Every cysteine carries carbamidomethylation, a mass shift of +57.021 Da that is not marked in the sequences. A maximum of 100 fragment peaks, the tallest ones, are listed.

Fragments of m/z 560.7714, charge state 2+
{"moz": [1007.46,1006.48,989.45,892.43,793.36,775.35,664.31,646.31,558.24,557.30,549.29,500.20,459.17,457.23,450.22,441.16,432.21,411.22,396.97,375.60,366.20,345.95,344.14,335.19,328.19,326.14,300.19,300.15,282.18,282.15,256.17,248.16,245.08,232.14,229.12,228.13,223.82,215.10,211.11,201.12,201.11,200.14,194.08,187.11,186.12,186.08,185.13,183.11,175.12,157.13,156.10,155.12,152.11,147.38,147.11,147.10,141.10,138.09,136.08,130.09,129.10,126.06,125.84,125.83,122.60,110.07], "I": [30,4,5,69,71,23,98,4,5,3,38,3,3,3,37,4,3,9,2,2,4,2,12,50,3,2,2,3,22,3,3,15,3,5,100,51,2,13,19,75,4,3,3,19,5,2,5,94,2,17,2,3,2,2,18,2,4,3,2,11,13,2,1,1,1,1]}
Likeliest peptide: LN[+0.9840]VEDVDSTK
Confidence in the match: secure, 99%
Runners-up: none
Calculated mass: 1119.5295 Da; Mass error: -1.2 ppm; Matched intensity: 72%; Protein's organism: Homo sapiens; Observed mass: 1119.528 Da
Identified fragments: 129.10 [y1-H2O], 130.09 [y1-NH3], 147.11 [y1], 187.11 [internal-N[+0.9840]V-CO], 201.12 [a2], 211.11 [b2-H2O], 215.10 [internal-N[+0.9840]V], 229.12 [b2], 245.08 [internal-ED], 248.16 [y2], 300.19 [a3], 326.14 [internal-N[+0.9840]VE-H2O], 328.19 [b3], 335.19 [y3], 344.14 [internal-N[+0.9840]VE], 432.21 [y4-H2O], 450.22 [y4], 457.23 [b4], 459.17 [internal-N[+0.9840]VED], 549.29 [y5], 646.31 [y6-H2O], 664.31 [y6], 775.35 [y7-H2O], 793.36 [y7], 892.43 [y8], 989.45 [y9-H2O], 1007.46 [y9]

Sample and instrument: The sample originates from Homo sapiens. Proteins were digested with trypsin. The peptide ions were fragmented by HCD.